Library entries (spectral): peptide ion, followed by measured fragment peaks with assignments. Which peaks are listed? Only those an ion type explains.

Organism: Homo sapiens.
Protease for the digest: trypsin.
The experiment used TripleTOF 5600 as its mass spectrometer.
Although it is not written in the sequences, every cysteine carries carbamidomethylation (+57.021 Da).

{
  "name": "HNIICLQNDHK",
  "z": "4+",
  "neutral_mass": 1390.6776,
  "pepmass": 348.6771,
  "mz": [86.10,110.07,252.11,284.18,365.20,376.20,449.21,457.72,513.25,624.28,641.30],
  "rel_int": [0.481,0.202,0.238,0.125,1.000,0.186,0.174,0.123,0.190,0.231,0.138],
  "ion": ["imm L/I","imm H","b2","y2","b3","b6++","y7-NH3++","y7++","y4","y5-NH3","y5"]
}
Match confidence: 99%

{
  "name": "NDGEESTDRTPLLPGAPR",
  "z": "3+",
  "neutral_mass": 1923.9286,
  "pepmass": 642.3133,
  "mz": [202.08,230.08,249.15,255.15,287.10,399.12,400.23,416.14,480.26,497.28,539.33,610.36,647.38,690.88,746.39,755.40,819.92,839.43,848.43,1105.44,1411.63],
  "rel_int": [0.185,0.321,0.186,0.198,0.092,0.061,0.147,0.061,0.095,1.000,0.096,0.097,0.070,0.321,0.080,0.377,0.092,0.070,0.426,0.090,0.080],
  "ion": ["a2","b2","y5++","y2-NH3","b3","b4-NH3","y4","b4","y5-NH3","y5","y10++","y6","y12++","y13++","y14-H2O++","y14++","y15++","y16-H2O++","y16++","b10","b13-NH3"]
}
Match confidence: 99%